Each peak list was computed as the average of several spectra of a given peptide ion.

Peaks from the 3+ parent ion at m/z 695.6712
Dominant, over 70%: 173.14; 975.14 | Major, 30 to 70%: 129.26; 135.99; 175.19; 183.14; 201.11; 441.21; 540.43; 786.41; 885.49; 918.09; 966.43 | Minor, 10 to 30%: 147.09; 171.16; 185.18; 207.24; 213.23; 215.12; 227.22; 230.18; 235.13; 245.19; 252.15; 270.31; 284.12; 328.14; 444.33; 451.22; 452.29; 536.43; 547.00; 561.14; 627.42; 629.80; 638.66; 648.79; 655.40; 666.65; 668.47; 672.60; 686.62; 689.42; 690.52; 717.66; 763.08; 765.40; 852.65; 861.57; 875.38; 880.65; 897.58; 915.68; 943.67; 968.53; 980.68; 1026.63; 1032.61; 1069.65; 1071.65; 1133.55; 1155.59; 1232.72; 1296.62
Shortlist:
  SLSSLTSLYTM[Oxidation]VMDVHER [95%]
Modifications: oxidation on M11
Monoisotopic mass: 2083.9918 Da
Matched intensity: 32%
Order not fixed by the main ion series: S1-L2, S3-L8, H16-E17
Peak labels: Y immonium = 135.99; a2 = 173.14; y1 = 175.19; b2-H2O = 183.14; b2 = 201.11; y3 = 441.21; y4 = 540.43; y10++ = 648.79; y5 = 655.40; y6 = 786.41; y7 = 885.49; y8 = 1032.61; y9 = 1133.55; y10 = 1296.62

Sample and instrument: This one is from Zea mays. Fragmentation: HCD. Fragments were measured at unit resolution, so match them within 0.5 m/z.